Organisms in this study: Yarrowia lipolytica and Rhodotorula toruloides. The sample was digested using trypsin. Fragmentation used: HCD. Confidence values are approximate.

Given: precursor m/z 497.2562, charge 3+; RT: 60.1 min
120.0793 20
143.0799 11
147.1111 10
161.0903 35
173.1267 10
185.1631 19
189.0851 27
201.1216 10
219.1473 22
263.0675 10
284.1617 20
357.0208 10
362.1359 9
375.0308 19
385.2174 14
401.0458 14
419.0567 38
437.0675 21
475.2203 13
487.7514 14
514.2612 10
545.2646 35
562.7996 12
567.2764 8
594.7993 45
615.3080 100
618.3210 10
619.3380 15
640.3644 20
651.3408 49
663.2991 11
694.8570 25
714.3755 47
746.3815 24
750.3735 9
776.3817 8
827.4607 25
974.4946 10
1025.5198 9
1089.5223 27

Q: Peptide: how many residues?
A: 13 residues.

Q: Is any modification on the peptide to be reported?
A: Yes. Modification entry: oxidation on M6.

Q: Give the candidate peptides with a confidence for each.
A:
- TSLVDM(ox)LVTETHK (high)

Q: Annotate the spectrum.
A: {"y1": 147.1111, "a2": 161.0903, "SL-CO internal": 173.1267, "b2": 189.0851, "SL internal": 201.1216, "DM(ox) internal": 263.0675, "b3-H2O": 284.1617, "VDM(ox) internal": 362.1359, "y3": 385.2174, "LVDM(ox) internal": 475.2203, "y8(2+)": 487.7514, "y4": 514.2612, "y9(2+)": 545.2646, "y10-CH4SO(2+)": 562.7996, "y10(2+)": 594.7993, "y5": 615.3080, "y11-CH4SO(2+)": 619.3380, "y11(2+)": 651.3408, "b6": 663.2991, "y12(2+)": 694.8570, "y6": 714.3755, "b7": 776.3817, "y7": 827.4607, "y8": 974.4946, "y9-CH4SO": 1025.5198, "y9": 1089.5223}

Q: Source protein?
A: 116 kDa u5 small nuclear ribonucleoprotein component (Rt10032_c10g4083, A0A511KJN1, Rhodotorula toruloides), residues 154 to 166; number of other genes with the same peptide: 1.

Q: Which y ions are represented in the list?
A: y1, y3, y4, y5, y6, y7, y8, y9, y10, y11 and y12.